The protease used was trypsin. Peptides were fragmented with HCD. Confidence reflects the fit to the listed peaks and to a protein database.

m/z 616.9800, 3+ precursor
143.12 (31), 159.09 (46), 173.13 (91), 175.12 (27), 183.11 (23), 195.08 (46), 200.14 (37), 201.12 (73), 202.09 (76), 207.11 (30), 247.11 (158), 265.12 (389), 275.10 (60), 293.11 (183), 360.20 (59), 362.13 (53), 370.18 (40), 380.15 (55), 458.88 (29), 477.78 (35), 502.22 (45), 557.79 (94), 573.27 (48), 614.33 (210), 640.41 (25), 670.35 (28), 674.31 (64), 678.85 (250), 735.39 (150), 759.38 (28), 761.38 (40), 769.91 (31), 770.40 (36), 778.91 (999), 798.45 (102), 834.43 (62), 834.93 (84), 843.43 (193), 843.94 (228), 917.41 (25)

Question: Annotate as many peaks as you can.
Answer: 175.12 y1 +R, 360.20 y3 +QG, 798.45 y7, 477.78 y8^2 +R, 557.79 y9^2 +C(+57.02), 614.33 y10^2 +L, 678.85 y11^2 +E, 735.39 y12^2 +L, 778.91 y13^2 +S, 843.43 y14^2 +E, 293.11 b2 +YE, 380.15 b3 +S, 769.91 y13-H2O^2, 770.40 y13-NH3^2, 834.43 y14-H2O^2, 275.10 b2-H2O, 362.13 b3-H2O, 265.12 a2, 173.13 int(SL-CO), 183.11 int(SL-H2O), 201.12 int(SL), 834.93 y14-H2O^2 M+1, 843.94 y14^2 M+1

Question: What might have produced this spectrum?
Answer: YESLELC(+57.02)RPVLQ(+0.98)QGR
ID confidence: good

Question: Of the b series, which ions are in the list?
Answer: b2 and b3.

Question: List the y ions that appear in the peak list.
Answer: y1, y3, y7, y8, y9, y10, y11, y12, y13 and y14.

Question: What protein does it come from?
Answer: Clathrin heavy chain 1 (CLTC, Q00610), residues 430 to 444.

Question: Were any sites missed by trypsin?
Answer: None.